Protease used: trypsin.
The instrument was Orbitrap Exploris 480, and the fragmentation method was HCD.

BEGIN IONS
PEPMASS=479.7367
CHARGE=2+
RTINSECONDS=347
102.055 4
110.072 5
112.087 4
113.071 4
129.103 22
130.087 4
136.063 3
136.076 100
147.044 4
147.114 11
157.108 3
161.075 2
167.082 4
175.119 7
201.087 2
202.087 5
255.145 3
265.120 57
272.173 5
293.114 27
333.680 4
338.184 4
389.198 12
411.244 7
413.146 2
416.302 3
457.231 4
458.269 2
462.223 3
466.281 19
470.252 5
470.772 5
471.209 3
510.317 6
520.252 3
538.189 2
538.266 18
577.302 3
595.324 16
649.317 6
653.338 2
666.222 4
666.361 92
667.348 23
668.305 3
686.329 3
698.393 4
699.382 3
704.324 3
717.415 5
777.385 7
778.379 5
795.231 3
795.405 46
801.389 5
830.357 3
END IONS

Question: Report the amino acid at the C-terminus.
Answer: K, that is, lysine.

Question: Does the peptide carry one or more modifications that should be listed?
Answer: None to report.

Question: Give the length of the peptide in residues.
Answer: 7 residues long.

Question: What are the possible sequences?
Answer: YEAEYRK (prob. 0.99)

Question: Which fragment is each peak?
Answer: {"y1": 147.114, "y3": 466.281, "y4": 595.324, "y5": 666.361, "y6": 795.405, "b2": 293.114, "y1-H2O": 129.103, "y1-NH3": 130.087, "y6-NH3": 778.379, "y6-H2O²⁺": 389.198, "a2": 265.120, "internal-EA": 201.087, "internal-AEYR": 520.252, "immonium E": 102.055, "immonium R-NH3": 112.087, "immonium Y": 136.076}

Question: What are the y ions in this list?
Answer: y1, y3, y4, y5 and y6.